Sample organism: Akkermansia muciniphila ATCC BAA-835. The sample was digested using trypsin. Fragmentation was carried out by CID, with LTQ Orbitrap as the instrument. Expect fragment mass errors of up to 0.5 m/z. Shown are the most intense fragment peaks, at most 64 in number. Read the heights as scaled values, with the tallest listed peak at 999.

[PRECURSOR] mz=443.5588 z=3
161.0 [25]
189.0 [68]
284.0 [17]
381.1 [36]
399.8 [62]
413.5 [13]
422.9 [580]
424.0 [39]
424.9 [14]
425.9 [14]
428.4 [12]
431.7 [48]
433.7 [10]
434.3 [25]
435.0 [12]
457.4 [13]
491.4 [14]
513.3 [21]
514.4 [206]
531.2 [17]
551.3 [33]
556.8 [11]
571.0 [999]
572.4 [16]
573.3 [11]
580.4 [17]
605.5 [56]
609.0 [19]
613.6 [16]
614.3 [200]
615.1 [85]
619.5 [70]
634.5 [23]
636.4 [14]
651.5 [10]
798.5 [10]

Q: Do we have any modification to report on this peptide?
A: No, nothing to report.

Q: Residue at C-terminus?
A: Lysine, symbol K.

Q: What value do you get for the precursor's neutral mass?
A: A neutral mass of 1327.655 Da follows from (m/z − 1.00728) × 3.

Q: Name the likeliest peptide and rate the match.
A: TSLNDFANYRK
Match probability: 99%

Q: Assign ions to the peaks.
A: 399.8 y6^2 | 514.4 y8^2 | 571.0 y9^2 | 381.1 y9^3 | 614.3 y10^2 | 189.0 b2 | 605.5 y10-18^2 | 513.3 b5-18 | 422.9 b8-18^2 | 161.0 a2

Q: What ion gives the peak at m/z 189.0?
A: At m/z 189.0: b2, corresponding to the first 2 residues (TS), charge 1+.

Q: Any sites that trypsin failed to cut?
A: Total missed: 1 (after R10).

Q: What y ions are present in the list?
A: y6, y8, y9 and y10.